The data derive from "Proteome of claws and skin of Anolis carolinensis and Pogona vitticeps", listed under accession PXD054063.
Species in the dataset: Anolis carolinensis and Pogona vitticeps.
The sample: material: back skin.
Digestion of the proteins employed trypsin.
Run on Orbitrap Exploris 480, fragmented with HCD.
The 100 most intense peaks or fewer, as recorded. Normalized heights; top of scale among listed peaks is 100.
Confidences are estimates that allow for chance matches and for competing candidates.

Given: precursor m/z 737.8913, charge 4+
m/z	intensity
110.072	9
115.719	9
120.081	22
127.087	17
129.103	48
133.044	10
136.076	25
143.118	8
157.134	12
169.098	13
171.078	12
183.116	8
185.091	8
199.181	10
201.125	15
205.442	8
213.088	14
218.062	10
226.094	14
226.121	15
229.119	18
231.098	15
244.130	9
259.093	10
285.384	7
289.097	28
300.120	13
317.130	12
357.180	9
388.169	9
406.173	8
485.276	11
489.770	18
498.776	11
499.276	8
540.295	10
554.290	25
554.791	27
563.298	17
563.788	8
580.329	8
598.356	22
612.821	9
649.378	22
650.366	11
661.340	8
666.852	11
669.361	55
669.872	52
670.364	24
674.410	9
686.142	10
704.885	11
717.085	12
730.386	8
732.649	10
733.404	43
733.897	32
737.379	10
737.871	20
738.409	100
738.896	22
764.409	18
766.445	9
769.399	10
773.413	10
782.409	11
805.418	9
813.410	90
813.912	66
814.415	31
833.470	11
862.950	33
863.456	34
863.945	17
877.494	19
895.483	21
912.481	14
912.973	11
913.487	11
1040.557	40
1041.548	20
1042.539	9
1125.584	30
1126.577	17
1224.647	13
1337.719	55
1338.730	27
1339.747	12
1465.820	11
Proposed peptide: LN(+0.98)GAKIPAETEVVC(+57.02)GAPSIYLDFARQK
ID confidence: secure, 98%
PTMs: deamidation on N2 and carbamidomethylation on C14 | Formula: C131H210N34O41S | Calculated monoisotopic mass: 2947.5113 Da | Precursor mass error: +8.4 ppm | Matched intensity: 61% | Protein match: Triosephosphate isomerase (TPI1, A0A6J0UKQ9) | Species: Pogona vitticeps | Order not fixed by the main ion series: L1-N2, G3-A4, P7-A8, P17-I19, F23-K27
Matched peaks: 120.081 imm. F; 129.103 y1-H2O; 133.044 imm. C(cam); 136.076 imm. Y; 169.098 int. PA; 185.091 int. PS; 201.125 a2; 213.088 int. ET-H2O; 218.062 int. C(+57.02)G; 226.121 int. GAP; 229.119 b2; 231.098 int. ET; 289.097 int. C(+57.02)GA; 317.130 int. VC(+57.02)G; 357.180 b4; 388.169 int. VC(+57.02)GA; 485.276 b5; 489.770 b10-H2O^2; 498.776 b10^2; 499.276 b10^2 13C; 554.290 b11-H2O^2; 554.791 b11-NH3^2; 563.298 b11^2; 598.356 b6; 612.821 b12^2; 649.378 y5; 669.361 y11^2; 704.885 y12^2; 733.404 y13^2; 764.409 y6; 766.445 b8; 813.410 y14^2; 813.912 y14^2 13C; 814.415 y14^2 13C2; 862.950 y15^2; 863.456 y15^2 13C; 877.494 y7; 895.483 b9; 912.481 y16^2; 1040.557 y8; 1125.584 b11; 1224.647 b12; 1337.719 y11; 1338.730 y11 13C